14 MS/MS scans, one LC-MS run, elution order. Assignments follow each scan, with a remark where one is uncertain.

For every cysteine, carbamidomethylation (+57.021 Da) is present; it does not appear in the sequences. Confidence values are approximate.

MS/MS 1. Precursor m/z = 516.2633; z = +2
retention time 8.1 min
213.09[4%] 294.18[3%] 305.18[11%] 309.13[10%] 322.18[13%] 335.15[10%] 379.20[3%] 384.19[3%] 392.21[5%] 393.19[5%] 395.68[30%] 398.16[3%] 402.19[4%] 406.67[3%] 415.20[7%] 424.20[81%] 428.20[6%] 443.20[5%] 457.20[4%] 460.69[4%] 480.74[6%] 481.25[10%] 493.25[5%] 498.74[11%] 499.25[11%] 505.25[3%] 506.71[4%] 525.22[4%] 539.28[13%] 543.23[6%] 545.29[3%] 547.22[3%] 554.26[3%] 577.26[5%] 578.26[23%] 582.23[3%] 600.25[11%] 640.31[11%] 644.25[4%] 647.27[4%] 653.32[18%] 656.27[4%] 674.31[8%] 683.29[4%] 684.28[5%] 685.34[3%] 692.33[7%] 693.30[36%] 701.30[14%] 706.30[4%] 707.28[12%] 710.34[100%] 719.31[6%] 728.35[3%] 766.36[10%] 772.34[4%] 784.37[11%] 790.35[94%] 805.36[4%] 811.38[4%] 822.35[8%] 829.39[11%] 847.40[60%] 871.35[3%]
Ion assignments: no ion series assigned
ID: unidentified
Precursor neutral mass: 1030.512 Da

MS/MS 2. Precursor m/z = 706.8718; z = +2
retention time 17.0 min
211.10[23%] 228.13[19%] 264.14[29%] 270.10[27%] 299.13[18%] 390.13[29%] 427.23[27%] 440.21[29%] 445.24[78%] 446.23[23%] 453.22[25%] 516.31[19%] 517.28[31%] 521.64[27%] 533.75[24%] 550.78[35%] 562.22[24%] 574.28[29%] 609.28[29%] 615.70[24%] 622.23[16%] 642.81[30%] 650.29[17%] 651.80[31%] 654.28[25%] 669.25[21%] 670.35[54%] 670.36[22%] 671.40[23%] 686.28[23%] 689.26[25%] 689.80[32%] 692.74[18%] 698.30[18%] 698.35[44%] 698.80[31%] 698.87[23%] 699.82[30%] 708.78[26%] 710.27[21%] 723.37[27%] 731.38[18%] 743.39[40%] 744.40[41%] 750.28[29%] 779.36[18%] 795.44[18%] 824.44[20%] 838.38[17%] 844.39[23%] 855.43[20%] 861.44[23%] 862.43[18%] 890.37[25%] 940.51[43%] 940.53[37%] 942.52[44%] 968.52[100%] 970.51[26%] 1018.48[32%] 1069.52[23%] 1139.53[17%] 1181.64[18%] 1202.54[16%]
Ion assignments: y5-H2O 427.23, y5 445.24, b6 670.35, parent-NH3(2+) 698.35, b7-H2O 723.37, y8 743.39, b8-NH3 838.38, b8 855.43, a9 940.51, b9 968.52
ID: RIPSTDANLPSGGK
Match probability: 45%
Could also be: none
Precursor neutral mass: 1411.729 Da

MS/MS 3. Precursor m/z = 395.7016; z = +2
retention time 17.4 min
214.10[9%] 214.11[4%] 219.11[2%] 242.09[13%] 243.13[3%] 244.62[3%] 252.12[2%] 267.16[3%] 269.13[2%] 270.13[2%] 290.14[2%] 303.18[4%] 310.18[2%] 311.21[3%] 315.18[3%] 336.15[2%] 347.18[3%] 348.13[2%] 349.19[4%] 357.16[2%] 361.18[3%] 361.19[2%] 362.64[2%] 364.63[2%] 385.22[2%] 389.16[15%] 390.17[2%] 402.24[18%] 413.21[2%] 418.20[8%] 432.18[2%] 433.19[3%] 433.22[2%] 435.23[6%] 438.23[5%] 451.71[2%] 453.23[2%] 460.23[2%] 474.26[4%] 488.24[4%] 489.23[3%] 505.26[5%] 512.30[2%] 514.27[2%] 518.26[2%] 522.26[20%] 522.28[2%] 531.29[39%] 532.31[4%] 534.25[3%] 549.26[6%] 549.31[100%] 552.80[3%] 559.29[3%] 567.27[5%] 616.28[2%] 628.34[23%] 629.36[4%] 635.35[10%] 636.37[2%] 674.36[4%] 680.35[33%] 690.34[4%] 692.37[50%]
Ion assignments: no ion series assigned
ID: unassigned
Precursor neutral mass: 789.389 Da

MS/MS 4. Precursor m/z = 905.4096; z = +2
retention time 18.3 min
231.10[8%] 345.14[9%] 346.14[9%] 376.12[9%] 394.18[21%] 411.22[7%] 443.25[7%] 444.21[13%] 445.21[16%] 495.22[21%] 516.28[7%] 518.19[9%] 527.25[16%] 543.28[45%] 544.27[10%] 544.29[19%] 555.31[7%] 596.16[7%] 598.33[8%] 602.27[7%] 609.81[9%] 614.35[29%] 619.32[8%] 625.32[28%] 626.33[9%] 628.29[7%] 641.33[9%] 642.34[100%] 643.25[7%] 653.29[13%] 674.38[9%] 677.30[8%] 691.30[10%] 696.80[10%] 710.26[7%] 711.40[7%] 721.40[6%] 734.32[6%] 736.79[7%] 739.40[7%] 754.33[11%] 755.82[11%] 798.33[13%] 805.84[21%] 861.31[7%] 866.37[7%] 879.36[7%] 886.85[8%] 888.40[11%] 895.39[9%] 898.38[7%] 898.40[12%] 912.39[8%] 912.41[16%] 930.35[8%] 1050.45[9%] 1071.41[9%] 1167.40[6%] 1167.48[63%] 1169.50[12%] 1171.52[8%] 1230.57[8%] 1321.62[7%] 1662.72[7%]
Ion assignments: no ion series assigned
ID: no reliable match
Precursor neutral mass: 1808.805 Da

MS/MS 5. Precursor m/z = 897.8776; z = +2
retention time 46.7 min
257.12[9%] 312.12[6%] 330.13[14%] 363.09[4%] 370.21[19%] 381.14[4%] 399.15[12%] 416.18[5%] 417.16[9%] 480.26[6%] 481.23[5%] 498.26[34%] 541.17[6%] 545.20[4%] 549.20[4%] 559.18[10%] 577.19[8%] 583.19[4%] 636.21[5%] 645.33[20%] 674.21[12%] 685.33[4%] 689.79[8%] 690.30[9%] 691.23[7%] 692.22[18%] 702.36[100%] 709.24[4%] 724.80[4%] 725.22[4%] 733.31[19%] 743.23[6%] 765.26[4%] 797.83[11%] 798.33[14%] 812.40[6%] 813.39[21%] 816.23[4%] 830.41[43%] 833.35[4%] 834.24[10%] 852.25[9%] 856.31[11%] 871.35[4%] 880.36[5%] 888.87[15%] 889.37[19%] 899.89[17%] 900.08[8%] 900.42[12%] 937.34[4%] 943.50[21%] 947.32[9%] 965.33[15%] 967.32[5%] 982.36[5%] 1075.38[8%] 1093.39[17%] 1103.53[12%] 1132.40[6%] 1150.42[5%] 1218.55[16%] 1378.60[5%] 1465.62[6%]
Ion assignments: no ion series assigned
ID: unidentified
Precursor neutral mass: 1793.741 Da

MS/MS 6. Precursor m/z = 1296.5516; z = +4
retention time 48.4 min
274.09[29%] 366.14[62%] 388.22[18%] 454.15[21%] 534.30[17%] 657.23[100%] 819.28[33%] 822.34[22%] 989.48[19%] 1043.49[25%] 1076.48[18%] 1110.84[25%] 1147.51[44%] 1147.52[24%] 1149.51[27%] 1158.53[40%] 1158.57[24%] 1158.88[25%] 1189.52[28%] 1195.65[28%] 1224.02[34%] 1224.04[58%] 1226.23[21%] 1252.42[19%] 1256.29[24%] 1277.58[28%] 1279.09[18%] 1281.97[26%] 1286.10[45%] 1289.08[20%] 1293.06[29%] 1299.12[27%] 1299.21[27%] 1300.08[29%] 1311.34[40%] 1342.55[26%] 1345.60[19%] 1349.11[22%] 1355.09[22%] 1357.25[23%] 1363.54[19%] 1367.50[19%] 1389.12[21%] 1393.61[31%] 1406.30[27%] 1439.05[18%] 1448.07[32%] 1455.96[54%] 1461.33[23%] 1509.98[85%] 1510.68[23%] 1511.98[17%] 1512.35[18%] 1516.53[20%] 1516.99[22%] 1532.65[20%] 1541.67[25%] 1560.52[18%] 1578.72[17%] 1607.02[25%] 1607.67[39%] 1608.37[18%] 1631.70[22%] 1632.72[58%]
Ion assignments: no ion series assigned
ID: unidentified
Precursor neutral mass: 5182.177 Da

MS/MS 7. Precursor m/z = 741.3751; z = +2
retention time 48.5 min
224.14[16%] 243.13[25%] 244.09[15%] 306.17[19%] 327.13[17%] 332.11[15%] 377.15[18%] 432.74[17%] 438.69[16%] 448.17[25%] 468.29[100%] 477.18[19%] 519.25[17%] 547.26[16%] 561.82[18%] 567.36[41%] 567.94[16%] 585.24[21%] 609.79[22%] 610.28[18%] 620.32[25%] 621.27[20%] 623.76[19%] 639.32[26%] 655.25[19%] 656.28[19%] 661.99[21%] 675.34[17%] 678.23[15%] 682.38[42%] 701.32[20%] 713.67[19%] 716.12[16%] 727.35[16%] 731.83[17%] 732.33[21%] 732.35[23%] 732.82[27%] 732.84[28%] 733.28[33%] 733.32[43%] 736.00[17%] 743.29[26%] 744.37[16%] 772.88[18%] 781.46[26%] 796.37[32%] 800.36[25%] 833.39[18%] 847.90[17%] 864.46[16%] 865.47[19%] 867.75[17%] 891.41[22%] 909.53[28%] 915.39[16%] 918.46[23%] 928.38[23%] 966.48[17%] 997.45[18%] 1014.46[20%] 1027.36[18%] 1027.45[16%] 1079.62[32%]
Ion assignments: no ion series assigned
ID: no reliable match
Precursor neutral mass: 1480.736 Da

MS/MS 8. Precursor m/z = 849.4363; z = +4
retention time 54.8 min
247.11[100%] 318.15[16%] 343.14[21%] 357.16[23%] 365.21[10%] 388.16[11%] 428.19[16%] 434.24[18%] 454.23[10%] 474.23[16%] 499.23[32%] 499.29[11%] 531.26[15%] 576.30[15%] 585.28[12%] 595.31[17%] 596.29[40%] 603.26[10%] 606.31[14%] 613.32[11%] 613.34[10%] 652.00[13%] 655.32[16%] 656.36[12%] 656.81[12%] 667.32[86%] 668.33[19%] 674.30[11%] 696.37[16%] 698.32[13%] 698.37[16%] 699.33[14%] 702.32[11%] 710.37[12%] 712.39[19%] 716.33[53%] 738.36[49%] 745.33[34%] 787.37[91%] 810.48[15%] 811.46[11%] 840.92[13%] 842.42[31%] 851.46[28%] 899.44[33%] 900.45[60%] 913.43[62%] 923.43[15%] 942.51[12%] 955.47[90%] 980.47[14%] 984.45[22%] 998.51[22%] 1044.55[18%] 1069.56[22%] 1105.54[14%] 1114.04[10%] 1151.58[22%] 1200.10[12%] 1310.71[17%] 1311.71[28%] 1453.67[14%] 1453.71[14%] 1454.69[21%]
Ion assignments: y11-NH3(2+) 576.30, y4 585.28, y5 698.37, y6-NH3 738.36, y7 842.42, y8 899.44, y9 998.51, y10 1069.56, b20-NH3(2+) 1105.54, b20(2+) 1114.04, y11-NH3 1151.58
ID: MASQFQIHHLGHPQPILM[+15.9949]GSVAVGSGLSWHR
Match probability: 40%
Could also be: M[+15.9949]ASQFQIHHLGHPQPILMGSVAVGSGLSWHR 20%
Precursor neutral mass: 3393.716 Da
Further peaks fit a co-eluting peptide: AGMQPGLTMVVGPPGTGK, 2+, precursor 849.44. Ions: b4 388.16, b7 655.32, y8 712.39, y9 811.46, y10 942.51, y14 1310.71

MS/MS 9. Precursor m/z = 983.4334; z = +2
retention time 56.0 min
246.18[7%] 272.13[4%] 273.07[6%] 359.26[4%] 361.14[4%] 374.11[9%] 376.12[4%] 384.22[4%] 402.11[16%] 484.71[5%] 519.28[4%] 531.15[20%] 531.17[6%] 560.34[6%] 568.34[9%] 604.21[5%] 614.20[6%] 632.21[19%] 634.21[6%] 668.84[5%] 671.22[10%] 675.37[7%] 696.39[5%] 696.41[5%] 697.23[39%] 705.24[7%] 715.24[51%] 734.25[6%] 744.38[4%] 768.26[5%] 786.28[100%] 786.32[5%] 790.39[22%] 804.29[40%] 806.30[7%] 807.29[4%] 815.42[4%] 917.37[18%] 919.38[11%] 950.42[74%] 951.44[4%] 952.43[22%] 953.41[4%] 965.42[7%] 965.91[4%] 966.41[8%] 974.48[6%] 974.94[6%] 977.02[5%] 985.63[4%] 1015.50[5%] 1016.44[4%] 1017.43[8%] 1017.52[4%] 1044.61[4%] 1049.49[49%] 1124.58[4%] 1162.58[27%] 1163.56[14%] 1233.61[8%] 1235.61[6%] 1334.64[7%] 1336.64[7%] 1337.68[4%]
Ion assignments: no ion series assigned
ID: no peptide assigned
Precursor neutral mass: 1964.852 Da

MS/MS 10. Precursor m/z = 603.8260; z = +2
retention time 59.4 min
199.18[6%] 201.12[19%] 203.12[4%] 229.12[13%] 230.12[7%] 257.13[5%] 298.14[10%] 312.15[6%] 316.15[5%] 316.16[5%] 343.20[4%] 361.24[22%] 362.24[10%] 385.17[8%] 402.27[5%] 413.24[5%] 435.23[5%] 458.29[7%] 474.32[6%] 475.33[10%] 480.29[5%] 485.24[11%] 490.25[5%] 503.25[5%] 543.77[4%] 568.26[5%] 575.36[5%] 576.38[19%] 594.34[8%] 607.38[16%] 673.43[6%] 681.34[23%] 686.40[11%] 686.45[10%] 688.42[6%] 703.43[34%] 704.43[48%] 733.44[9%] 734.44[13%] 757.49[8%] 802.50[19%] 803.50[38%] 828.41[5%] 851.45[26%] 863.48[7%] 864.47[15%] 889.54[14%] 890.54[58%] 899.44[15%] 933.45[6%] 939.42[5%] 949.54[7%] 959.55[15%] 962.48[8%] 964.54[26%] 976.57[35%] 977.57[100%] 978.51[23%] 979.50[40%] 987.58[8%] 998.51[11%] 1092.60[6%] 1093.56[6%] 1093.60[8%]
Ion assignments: b4 413.24, y4 568.26, y5 681.34, y7 851.45, y8 964.54, y9 1093.56
ID: IELGLLYEEK
Match probability: 85%
Could also be: none
Modifications: none; Elemental formula: C56H91N11O18; Error: -14.0 ppm; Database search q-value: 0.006; Organism: Homo sapiens; Precursor neutral mass: 1205.637 Da
Further peaks fit a co-eluting peptide: DLSSVQTLLTK, 2+, precursor 602.84. Ions: b2 229.12, y3 361.24, y4 474.32, y6 703.43, y7 802.50, y8 889.54, y9 976.57

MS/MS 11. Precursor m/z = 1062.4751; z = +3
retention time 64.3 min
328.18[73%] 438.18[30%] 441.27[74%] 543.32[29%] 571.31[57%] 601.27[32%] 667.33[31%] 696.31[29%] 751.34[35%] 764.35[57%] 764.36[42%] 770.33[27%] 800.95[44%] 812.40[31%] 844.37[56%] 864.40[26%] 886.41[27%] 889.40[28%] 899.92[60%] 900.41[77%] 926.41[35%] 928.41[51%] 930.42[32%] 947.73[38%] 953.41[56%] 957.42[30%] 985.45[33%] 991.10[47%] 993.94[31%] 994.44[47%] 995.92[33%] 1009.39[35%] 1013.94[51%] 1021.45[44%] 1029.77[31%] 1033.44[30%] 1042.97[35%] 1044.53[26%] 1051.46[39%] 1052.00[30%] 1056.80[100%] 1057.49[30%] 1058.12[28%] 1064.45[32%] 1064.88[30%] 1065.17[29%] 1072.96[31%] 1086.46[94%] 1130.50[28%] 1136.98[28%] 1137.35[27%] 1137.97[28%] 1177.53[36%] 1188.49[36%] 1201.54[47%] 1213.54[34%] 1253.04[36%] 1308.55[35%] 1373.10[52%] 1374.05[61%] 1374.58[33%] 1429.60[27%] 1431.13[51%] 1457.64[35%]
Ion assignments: b3 328.18, b4 441.27, b6-NH3 667.33, b13-H2O(2+) 770.33, b7 812.40, b15(2+) 899.92, b15(2+)+i 900.41, y7 926.41, b16(2+) 928.41, y23(3+) 953.41, y24(3+) 991.10, b17(2+) 993.94, b17(2+)+i 994.44, y16(2+) 1013.94, parent-NH3(3+) 1056.80, y8 1086.46, b19(2+) 1130.50, y18(2+) 1136.98, y21(2+) 1308.55, y22(2+) 1373.10, y23(2+) 1429.60
ID: VDILENQTMDNHM[+15.9949]QLGMICYNPEFEK
Match probability: 65%
Could also be: VDILENQTMDNHMQLGM[+15.9949]ICYNPEFEK 15%; VDILENQTM[+15.9949]DNHMQLGMICYNPEFEK 10%
Organism: Homo sapiens; Precursor neutral mass: 3184.403 Da

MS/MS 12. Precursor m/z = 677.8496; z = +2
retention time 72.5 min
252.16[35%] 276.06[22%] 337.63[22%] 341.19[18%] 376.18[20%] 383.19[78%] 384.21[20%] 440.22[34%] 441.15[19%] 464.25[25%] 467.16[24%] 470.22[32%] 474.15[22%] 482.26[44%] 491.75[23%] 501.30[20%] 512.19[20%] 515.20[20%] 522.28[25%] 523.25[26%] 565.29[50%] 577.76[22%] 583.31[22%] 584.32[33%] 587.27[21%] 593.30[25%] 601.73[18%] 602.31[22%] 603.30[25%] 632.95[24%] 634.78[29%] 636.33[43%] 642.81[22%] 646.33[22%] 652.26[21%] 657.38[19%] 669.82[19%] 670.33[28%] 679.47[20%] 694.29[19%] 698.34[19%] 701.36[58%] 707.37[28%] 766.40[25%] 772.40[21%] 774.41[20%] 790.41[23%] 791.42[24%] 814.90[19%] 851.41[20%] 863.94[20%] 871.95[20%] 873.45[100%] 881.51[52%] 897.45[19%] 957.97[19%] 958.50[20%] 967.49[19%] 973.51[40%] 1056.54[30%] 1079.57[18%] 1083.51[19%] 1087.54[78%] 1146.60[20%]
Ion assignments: no ion series assigned
ID: no reliable match
Precursor neutral mass: 1353.685 Da

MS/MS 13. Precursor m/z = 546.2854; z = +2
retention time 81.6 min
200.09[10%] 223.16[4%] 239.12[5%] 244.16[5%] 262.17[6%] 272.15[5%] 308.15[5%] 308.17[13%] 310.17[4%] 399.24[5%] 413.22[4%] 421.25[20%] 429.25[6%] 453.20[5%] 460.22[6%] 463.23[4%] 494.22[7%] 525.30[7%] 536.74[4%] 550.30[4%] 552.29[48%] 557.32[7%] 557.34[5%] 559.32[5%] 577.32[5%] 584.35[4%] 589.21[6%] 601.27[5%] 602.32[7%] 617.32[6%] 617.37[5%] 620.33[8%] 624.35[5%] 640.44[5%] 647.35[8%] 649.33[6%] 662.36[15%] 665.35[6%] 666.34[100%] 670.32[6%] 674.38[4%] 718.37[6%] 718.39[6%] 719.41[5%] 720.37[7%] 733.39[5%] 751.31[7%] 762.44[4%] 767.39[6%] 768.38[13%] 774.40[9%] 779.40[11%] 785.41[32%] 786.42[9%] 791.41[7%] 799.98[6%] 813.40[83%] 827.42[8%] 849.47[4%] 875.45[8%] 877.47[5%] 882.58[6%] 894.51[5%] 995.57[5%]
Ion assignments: no ion series assigned
ID: unknown
Precursor neutral mass: 1090.556 Da

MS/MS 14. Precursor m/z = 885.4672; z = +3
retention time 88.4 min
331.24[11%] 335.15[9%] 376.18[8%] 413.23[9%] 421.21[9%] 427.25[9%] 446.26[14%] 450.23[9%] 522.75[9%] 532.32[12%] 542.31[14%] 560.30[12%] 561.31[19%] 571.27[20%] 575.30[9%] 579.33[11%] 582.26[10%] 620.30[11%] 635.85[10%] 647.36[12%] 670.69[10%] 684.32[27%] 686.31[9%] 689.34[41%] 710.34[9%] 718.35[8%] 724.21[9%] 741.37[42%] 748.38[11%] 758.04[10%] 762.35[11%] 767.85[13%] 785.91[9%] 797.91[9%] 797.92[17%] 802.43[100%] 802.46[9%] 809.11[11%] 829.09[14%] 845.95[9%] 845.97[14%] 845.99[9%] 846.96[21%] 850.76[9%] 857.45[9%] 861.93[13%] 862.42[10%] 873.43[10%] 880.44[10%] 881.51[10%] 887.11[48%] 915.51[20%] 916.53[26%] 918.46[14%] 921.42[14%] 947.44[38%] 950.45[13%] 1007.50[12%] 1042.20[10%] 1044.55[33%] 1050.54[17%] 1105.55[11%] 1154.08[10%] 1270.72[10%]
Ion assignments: y11-NH3(2+) 582.26, y14(2+) 741.37, b14(2+) 802.46, b15(2+) 845.97, y9-NH3 947.44, b19(2+) 1105.55, y21(2+) 1154.08
ID: HIPVSWLIRATLSESENFEAAVGK
Match probability: 35%
Could also be: FIYVDVLPEEAVGHARPSRRQSK 15%
Precursor neutral mass: 2653.380 Da

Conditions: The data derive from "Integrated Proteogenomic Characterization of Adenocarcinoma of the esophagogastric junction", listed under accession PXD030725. Sample origin: Homo sapiens. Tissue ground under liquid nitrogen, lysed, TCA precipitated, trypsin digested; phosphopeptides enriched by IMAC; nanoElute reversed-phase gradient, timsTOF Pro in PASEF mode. The sample: material: esophagogastric junction tissue. Proteolytic enzyme: trypsin.